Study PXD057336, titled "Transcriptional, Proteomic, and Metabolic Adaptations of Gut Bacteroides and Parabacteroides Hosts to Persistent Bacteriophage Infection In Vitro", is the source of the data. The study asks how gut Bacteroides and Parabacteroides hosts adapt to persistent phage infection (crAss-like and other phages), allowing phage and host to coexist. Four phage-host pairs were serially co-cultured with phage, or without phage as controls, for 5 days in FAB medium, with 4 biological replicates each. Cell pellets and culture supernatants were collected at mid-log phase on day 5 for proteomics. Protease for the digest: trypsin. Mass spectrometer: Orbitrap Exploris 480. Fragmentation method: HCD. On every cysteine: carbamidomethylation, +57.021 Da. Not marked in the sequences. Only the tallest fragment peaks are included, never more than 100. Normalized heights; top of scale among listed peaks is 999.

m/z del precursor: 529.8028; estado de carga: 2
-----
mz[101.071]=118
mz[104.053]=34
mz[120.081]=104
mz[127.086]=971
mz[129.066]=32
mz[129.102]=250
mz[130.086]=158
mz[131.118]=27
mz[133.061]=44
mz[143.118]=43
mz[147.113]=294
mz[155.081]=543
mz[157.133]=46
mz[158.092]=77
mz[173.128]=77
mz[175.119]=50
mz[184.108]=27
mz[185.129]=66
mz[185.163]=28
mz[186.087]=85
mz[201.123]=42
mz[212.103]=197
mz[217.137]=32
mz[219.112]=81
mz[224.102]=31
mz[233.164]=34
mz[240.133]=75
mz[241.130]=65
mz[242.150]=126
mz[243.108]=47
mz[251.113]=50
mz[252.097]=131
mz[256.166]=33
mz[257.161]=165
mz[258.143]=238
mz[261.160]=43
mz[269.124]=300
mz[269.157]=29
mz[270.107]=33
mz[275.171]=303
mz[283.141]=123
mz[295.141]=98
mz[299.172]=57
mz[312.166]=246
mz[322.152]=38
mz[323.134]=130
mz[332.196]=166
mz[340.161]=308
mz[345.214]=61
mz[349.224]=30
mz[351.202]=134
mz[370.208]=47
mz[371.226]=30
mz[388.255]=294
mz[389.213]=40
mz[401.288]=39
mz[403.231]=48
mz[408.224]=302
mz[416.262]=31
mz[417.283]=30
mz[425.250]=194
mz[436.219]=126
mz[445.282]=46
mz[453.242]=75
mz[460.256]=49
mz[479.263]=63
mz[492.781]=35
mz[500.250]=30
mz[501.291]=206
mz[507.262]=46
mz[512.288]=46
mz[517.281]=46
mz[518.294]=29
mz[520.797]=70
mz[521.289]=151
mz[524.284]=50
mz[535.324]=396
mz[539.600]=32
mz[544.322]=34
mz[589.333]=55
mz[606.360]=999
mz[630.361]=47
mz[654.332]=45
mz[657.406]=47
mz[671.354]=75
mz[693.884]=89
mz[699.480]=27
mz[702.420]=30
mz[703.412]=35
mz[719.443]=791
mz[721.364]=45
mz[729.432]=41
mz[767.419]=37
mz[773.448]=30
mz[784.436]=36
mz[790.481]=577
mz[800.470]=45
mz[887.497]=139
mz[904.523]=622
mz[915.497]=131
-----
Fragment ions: y1 = 147.113; y2 = 275.171; y3 = 388.255; y4 = 535.324; y5 = 606.360; y6 = 719.443; y7 = 790.481; y8 = 904.523; y9 2+ = 501.291; b2 = 155.081; b3 = 269.124; b4 = 340.161; b5 = 453.242; b6 = 524.284; b7 = 671.354; b8 = 784.436; y1-H2O = 129.102; y1-NH3 = 130.086; y2-H2O = 257.161; y2-NH3 = 258.143; y3-NH3 = 371.226; y4-NH3 = 518.294; y5-NH3 = 589.333; y6-NH3 = 702.420; y7-NH3 = 773.448; y8-NH3 = 887.497; y9-NH3 2+ = 492.781; b3-H2O = 251.113; b3-NH3 = 252.097; b4-H2O = 322.152; b4-NH3 = 323.134; b5-NH3 = 436.219; a2 = 127.086; a3 = 241.130; a4 = 312.166; a5 = 425.250; p-H2O 2+ = 520.797; p-NH3 2+ = 521.289; internal-AL-CO = 157.133; internal-NA-CO = 158.092; internal-PN-CO = 184.108; internal-AL = 185.129; internal-NA = 186.087; internal-PN = 212.103; internal-AF = 219.112; internal-FL-CO = 233.164; internal-LQ = 242.150; internal-ALA = 256.166; internal-FL = 261.160; internal-PNA = 283.141; internal-NAL = 299.172; internal-LAF = 332.196; internal-NALA = 370.208; internal-ALAF = 403.231; internal-LAFL = 445.282; internal-AFLQ = 460.256; imm(Q) = 101.071; imm(F) = 120.081
Best match: GPNALAFLQK (near certain)
Mods: none
Calculated mass: 1057.5920 Da
Intensity explained: 83%
Cleavages seen: 9 of 9
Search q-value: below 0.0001
From protein: Aminomethyltransferase (gcvT, A0A6N2WRB9)
Position in protein: 58-67
Measured neutral mass: 1057.591 Da
Stretches of unproven order: none